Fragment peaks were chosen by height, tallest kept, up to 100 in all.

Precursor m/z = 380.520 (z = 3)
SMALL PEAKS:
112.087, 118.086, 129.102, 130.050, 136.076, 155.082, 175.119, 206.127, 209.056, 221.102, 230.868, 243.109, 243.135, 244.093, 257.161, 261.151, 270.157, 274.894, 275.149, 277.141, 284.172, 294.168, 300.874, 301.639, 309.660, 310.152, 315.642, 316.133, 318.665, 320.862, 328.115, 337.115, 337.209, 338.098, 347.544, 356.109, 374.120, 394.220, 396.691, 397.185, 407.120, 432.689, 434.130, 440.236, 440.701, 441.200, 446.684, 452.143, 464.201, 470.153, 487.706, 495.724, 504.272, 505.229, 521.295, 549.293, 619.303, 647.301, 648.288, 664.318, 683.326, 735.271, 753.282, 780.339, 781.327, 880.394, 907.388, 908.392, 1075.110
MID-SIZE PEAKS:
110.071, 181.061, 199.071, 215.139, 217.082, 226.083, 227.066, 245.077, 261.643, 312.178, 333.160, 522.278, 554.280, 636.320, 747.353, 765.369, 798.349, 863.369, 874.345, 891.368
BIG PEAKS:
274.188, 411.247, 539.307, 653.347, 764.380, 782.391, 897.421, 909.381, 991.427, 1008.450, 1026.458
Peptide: IEDENQHRV [confident, 99%]
Mods: none | Chemical formula: C46H74N16O18 | Explained intensity: 62% | Cleavages seen: 8 of 8 | Source protein: G-protein coupled receptor 68 (GPR68, Q15743) | Position in protein: 163-171 | Observed mass: 1138.538 Da
Peak annotations: 110.071 [immonium H] | 112.087 [immonium R-NH3] | 118.086 [y1] | 206.127 [y3^2] | 215.139 [a2] | 217.082 [int ED-CO] | 226.083 [int EN-H2O] | 227.066 [int ED-H2O] | 243.109 [int NQ] | 243.135 [b2] | 244.093 [int EN] | 245.077 [int ED] | 257.161 [y2-NH3] | 261.643 [y4-NH3^2] | 270.157 [y4^2] | 274.188 [y2] | 294.168 [int HR] | 318.665 [y5-NH3^2] | 356.109 [int EDE-H2O] | 374.120 [int EDE] | 394.220 [y3-NH3] | 411.247 [y3] | 440.701 [y7-NH3^2] | 521.295 [y4-H2O] | 522.278 [y4-NH3] | 539.307 [y4] | 636.320 [y5-NH3] | 653.347 [y5] | 764.380 [y6-H2O] | 765.369 [y6-NH3] | 782.391 [y6] | 880.394 [y7-NH3] | 897.421 [y7] | 1008.450 [y8-H2O] | 1026.458 [y8]

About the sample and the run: The sample was taken from Homo sapiens. The sample: material: primary tumor tissue (large intestine); clinical group: mucinous adenocarcinoma; extract: HLA class I peptides (W6/32 immunoprecipitation). Digestion enzyme: none used. Spectrometer: Orbitrap Ascend.